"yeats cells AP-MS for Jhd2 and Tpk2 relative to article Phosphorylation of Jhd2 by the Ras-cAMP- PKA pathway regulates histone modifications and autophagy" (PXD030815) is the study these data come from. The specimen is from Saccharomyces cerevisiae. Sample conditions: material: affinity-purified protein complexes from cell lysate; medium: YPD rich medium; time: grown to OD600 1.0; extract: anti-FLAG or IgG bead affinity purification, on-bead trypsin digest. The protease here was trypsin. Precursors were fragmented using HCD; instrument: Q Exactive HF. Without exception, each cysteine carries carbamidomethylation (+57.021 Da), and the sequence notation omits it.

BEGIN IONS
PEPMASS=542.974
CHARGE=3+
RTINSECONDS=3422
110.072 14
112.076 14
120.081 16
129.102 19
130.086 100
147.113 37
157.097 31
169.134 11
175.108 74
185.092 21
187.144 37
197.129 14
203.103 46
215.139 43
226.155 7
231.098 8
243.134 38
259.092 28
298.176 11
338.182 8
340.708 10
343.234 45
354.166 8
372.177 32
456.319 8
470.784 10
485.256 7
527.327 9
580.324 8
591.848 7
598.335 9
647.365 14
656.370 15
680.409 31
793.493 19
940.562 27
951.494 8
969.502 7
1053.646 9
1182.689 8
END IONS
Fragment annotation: y1 = 147.113, y3 = 343.234, y4 = 456.319, y6 = 680.409, y6^2 = 340.708, y7 = 793.493, y8 = 940.562, y8^2 = 470.784, y9 = 1053.646, y9^2 = 527.327, y10 = 1182.689, y10^2 = 591.848, y11^2 = 656.370, b2 = 203.103, y1-H2O = 129.102, y1-NH3 = 130.086, y11-H2O^2 = 647.365, b2-H2O = 185.092, b3-H2O = 298.176, a2 = 175.108, int(PV-CO) = 169.134, int(TI-CO) = 187.144, int(PV) = 197.129, int(TI) = 215.139, int(EE-CO) = 231.098, int(IE) = 243.134, int(EE) = 259.092, int(LHS) = 338.182, int(IEE-H2O) = 354.166, int(IEE) = 372.177, imm H = 110.072, imm F = 120.081
Top candidate: TTIEEIFLHSLPVK
Estimated confidence: secure
Modifications: none | Chemical formula: C76H123N17O22 | Calculated mass: 1625.9029 Da | Share of listed intensity explained: 90% | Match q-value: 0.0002 | Protein: Small ribosomal subunit protein uS5 (RPS2, P25443) | Location: 51-64 | Observed mass: 1625.900 Da